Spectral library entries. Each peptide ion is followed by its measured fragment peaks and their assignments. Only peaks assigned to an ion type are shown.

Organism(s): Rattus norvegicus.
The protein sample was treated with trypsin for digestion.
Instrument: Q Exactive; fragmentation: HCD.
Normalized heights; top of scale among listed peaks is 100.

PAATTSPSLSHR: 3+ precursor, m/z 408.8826
141.102 33 a2
169.097 33 b2
175.119 60 y1
240.133 22 b3
323.171 11 b4-H2O
348.693 50 y6²⁺
399.209 69 y3
424.218 24 b5-H2O
511.252 29 b6-H2O
599.326 100 y5
696.378 89 y6
Estimated confidence: high

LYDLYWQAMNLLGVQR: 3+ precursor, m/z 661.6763
143.118 7 internal LG-CO
159.091 22 imm W
171.113 6 internal LG
175.119 20 y1
201.123 6 internal DL-CO
229.118 6 internal DL
246.090 8 internal MN
249.159 33 a2
277.153 13 b2
286.152 10 y2-NH3
303.177 28 y2
315.145 10 internal WQ
322.155 5 internal YW-CO
350.150 6 internal YW
386.181 5 internal WQA
392.181 49 b3
402.244 8 y3
459.266 100 y4
477.270 6 a4
505.262 12 b4
572.350 73 y5
640.336 5 a5
668.326 8 b5
685.434 22 y6
782.448 6 y7-NH3
799.478 54 y7
930.514 27 y8
984.519 7 y9-NH3
1001.553 36 y9
1053.504 7 b8
1112.585 6 y10-NH3
1129.615 9 y10
Estimated confidence: high

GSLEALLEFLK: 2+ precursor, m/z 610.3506
147.112 26 y1
173.128 21 internal SL-CO
185.128 21 internal AL
201.123 14 internal SL
215.138 28 internal LE-CO
233.164 26 internal FL-CO
240.134 90 b3-H2O
243.134 46 internal LE
258.145 27 b3
260.196 24 y2
261.160 26 internal FL
277.117 10 internal EF
314.170 24 internal LEA
356.218 12 internal LLE
390.202 23 internal LEF
407.265 43 y3
427.257 17 internal LEAL
503.285 13 internal LLEF
518.298 11 y4-H2O
536.307 35 y4
649.392 45 y5
762.477 38 y6
833.512 100 y7
944.542 14 y8-H2O
962.557 63 y8
Estimated confidence: high

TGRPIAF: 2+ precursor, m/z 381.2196
166.086 100 y1
183.149 10 internal PI-CO
211.144 6 internal PI
214.129 4 internal GR
237.123 16 y2
287.182 5 a3
297.165 3 b3-H2O
298.150 5 b3-NH3
298.679 5 b6²⁺
315.177 36 b3
412.230 9 b4
497.319 71 a5
507.301 4 b5-H2O
525.314 70 b5
568.356 84 a6
596.351 76 b6
660.381 14 y6
Estimated confidence: high